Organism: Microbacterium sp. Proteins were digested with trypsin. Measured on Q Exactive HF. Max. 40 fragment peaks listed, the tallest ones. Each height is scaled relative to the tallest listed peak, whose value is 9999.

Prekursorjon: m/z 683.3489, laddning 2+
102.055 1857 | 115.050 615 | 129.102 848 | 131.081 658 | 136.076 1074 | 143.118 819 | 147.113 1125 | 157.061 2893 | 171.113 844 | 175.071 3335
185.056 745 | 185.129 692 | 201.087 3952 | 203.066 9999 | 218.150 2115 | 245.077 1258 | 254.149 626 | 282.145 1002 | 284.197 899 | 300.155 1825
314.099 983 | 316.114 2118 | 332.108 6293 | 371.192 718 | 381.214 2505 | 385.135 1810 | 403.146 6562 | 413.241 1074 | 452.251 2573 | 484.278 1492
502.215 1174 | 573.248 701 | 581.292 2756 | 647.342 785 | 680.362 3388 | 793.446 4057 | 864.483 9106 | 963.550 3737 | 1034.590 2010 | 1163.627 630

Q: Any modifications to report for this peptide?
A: Nope.

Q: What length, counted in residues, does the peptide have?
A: Residue count: 13.

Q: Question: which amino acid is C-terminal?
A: K = lysine.

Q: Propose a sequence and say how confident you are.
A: SDEAVALVEAYAK (prob. 99%)

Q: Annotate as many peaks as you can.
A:
ion	m/z
imm. E	102.055
y_1-H2O	129.102
imm. Y	136.076
int. AV-CO	143.118
y_1	147.113
int. AV	171.113
a_2	175.071
b_2-H2O	185.056
int. AL	185.129
int. EA	201.087
b_2	203.066
y_2	218.150
int. DE	245.077
int. EAV-H2O	282.145
int. VAL	284.197
int. EAV	300.155
b_3-H2O	314.099
int. DEA	316.114
b_3	332.108
int. EAVA	371.192
y_3	381.214
b_4-H2O	385.135
b_4	403.146
int. ALVE	413.241
y_4	452.251
b_5	502.215
b_6	573.248
y_5	581.292
y_6	680.362
y_7	793.446
y_8	864.483
y_9	963.550
y_10	1034.590
y_11	1163.627

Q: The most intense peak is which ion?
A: The annotation at m/z 203.066 is b_2, which stands for the first 2 residues (SD), charge 1+.

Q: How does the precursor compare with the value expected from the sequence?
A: Using the theoretical m/z of 683.3485, one obtains an error of +0.6 ppm.

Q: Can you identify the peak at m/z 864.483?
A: mz=864.483; ion=y_8; description=the last 8 residues (ALVEAYAK), charge 1+

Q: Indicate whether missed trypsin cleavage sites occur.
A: No site was missed.